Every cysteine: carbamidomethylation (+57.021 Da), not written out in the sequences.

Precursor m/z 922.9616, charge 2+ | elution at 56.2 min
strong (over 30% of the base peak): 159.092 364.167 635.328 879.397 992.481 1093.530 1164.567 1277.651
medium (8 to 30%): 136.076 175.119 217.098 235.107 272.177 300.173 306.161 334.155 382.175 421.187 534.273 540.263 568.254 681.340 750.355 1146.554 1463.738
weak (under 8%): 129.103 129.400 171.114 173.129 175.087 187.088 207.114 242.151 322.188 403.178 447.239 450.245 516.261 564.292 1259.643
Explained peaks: 175.12 (y_1) | 322.19 (y_2) | 450.25 (y_3) | 564.29 (y_4) | 635.33 (y_5) | 750.36 (y_6) | 879.40 (y_7) | 992.48 (y_8) | 1093.53 (y_9) | 1164.57 (y_10) | 1277.65 (y_11) | 1463.74 (y_12) | 235.11 (b_2) | 382.18 (b_3) | 568.25 (b_4) | 681.34 (b_5) | 1146.55 (y_10-18) | 1259.64 (y_11-18) | 217.10 (b_2-18) | 364.17 (b_3-18) | 207.11 (a_2) | 540.26 (a_4) | 272.18 (internal WL-28) | 300.17 (internal WL) | 306.16 (internal FW-28) | 334.16 (internal FW) | 403.18 (internal SFW-18) | 421.19 (internal SFW) | 447.24 (internal FWL) | 534.27 (internal SFWL) | 159.09 (W immonium)
Sequence: FSFWLATIEDANQFR (confidence 0.99)
Modified residues: none
Chemical formula: C87H121N21O24
Monoisotopic mass: 1843.8893 Da

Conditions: Proteins were proteolysed with trypsin. The peptides were measured on Q Exactive HF.